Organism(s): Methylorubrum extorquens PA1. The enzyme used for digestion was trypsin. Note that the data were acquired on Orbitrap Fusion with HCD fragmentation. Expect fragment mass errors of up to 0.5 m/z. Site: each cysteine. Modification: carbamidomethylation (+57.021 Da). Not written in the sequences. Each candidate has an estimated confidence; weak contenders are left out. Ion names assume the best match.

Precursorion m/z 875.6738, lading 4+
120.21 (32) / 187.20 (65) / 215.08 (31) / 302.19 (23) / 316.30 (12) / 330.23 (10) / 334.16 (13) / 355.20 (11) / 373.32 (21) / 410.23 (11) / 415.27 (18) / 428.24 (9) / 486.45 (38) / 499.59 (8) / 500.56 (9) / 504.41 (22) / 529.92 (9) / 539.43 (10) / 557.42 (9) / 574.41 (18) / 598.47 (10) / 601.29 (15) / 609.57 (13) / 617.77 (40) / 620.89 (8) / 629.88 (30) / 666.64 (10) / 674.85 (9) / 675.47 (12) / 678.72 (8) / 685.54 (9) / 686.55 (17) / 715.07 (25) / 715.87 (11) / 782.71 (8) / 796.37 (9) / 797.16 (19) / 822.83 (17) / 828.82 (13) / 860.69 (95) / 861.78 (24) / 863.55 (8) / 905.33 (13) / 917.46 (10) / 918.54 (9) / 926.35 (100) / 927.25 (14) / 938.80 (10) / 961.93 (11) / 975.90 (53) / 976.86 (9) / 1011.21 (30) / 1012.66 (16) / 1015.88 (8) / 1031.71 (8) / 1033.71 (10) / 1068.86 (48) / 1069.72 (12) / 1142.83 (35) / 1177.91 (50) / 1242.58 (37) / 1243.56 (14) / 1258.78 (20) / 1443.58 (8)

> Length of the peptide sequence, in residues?
33 residues.

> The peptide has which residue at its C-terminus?
Arginine, symbol R.

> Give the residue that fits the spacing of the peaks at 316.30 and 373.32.
The difference is 57.02, which corresponds to glycine (G), residue mass 57.02.

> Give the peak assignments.
120.21: imm(F), 187.20: a2, 316.30: b3, 373.32: b4, 486.45: b5-H2O, 504.41: b5, 557.42: y5-NH3, 574.41: y5, 609.57: b12++, 617.77: y17+++, 629.88: y11++, 685.54: y6-H2O, 686.55: y12++ or y6-NH3, 715.07: y13++, 828.82: y23+++, 860.69: y16++, 926.35: y17++, 961.93: y27+++, 975.90: y18++, 1011.21: y19++, 1033.71: y9, 1068.86: y20++, 1177.91: y22++, 1242.58: y23++, 1258.78: y11

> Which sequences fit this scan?
TLTGMIADDVEAFDAVMGAYGLPKNTDEEKAAR
ID confidence: 99%

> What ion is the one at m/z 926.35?
Peak at m/z 926.35, assigned y17++: the last 17 residues (MGAYGLPKNTDEEKAAR), charge 2+.

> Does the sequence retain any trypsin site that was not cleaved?
The number of missed sites is 2: after K24 and K30.

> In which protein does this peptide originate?
Methenyltetrahydrofolate cyclohydrolase (BK022_03810, A0A1S1P9A3), residues 71 to 103; the same sequence is also encoded elsewhere (other genes: 2).